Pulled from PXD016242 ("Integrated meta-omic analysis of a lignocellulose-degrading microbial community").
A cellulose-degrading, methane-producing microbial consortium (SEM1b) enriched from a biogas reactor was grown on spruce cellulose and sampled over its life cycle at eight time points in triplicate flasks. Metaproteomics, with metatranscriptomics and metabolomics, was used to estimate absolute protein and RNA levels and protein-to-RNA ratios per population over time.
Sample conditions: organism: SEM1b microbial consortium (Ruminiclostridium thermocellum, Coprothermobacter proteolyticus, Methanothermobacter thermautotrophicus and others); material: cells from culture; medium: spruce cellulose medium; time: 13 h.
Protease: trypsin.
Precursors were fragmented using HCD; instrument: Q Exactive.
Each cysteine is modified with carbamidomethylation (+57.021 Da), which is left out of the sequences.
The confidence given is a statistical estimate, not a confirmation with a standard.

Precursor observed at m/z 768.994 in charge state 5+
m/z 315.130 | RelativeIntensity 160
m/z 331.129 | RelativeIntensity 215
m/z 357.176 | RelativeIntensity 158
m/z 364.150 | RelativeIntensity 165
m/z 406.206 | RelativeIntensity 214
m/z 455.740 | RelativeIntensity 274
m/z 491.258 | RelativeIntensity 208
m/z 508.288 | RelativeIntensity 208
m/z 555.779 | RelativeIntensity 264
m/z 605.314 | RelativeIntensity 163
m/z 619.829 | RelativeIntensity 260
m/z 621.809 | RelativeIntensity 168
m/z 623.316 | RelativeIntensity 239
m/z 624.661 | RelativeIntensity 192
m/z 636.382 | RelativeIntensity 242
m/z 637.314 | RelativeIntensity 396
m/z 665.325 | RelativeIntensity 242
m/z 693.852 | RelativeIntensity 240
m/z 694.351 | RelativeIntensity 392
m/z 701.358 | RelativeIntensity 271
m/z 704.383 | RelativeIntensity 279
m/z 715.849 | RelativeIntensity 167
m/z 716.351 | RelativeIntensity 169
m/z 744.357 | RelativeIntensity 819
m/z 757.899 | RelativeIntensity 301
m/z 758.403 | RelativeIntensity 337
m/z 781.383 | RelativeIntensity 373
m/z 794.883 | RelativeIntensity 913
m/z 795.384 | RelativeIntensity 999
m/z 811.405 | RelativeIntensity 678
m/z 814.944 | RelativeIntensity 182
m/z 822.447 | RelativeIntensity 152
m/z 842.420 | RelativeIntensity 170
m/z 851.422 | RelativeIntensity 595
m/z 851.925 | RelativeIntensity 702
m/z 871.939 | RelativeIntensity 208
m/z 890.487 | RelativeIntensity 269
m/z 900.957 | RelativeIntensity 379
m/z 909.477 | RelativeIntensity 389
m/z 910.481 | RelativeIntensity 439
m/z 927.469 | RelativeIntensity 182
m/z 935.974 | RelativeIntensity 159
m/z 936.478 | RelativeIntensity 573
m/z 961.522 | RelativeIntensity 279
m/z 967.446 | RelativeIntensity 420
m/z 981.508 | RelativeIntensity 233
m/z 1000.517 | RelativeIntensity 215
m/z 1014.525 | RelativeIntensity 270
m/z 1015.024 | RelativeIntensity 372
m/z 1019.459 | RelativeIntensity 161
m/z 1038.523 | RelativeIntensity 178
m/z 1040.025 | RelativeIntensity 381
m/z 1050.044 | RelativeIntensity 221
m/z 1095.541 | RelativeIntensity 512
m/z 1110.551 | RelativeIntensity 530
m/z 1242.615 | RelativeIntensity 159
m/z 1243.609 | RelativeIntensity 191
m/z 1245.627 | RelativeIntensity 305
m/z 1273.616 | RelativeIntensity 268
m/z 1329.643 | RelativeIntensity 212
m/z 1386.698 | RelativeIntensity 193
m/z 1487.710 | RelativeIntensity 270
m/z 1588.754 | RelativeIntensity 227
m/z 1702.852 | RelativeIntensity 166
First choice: no peptide assigned